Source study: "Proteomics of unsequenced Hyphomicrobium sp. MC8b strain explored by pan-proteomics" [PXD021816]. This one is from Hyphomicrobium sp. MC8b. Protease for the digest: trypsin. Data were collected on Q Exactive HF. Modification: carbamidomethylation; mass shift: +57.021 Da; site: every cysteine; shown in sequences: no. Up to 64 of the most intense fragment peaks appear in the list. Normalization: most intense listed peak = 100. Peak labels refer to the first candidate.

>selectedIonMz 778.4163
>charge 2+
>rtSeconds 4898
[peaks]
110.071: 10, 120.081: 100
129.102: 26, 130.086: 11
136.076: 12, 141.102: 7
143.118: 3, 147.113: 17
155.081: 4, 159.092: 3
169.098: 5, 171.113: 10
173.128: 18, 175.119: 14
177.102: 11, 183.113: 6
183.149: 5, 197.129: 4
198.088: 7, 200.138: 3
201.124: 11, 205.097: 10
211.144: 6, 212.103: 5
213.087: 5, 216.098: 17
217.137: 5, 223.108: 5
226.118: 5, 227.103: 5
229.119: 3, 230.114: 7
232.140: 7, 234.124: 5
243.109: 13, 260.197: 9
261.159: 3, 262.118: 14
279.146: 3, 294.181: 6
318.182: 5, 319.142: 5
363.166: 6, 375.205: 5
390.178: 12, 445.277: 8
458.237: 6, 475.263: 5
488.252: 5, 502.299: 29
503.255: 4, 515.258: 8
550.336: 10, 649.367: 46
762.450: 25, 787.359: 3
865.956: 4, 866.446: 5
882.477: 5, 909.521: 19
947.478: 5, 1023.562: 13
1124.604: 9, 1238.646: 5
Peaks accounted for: y1 +K 147.113, y2 +I 260.197, y4 +GQ 445.277, y5 +G 502.299, y6 +F 649.367, y7 +I 762.450, y8 +F 909.521, y9 +N 1023.562, y10 +T 1124.604, y11 +N 1238.646, b2 +LG 171.113, b3 +F 318.182, y1-18 129.102, y1-17 130.086, b5-18 515.258, a2 143.118, internal-GF-28 177.102, internal-NT-18 198.088, internal-GF 205.097, internal-NT 216.098, internal-FN-28 234.124, internal-GGQ 243.109, internal-FI 261.159, internal-FN 262.118, internal-GFN 319.142, internal-FNT 363.166, internal-NFI 375.205, internal-FGGQ 390.178, imm F 120.081
Putative peptide: LGFNTNFIFGGQIK
Confidence: 0.99
Mods: none | Elemental formula: C74H110N18O19 | Monoisotopic mass: 1554.8195 Da | Mass error: -0.9 ppm | Explained intensity: 68% | Bonds covered: 11 of 13 | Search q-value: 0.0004 | Source protein: Putative proteasome-type protease (SAMN04488557_3095, A0A1I7NRR3) | Neutral mass: 1554.818 Da | Residues whose order the peaks leave open: L1-G2, G11-Q12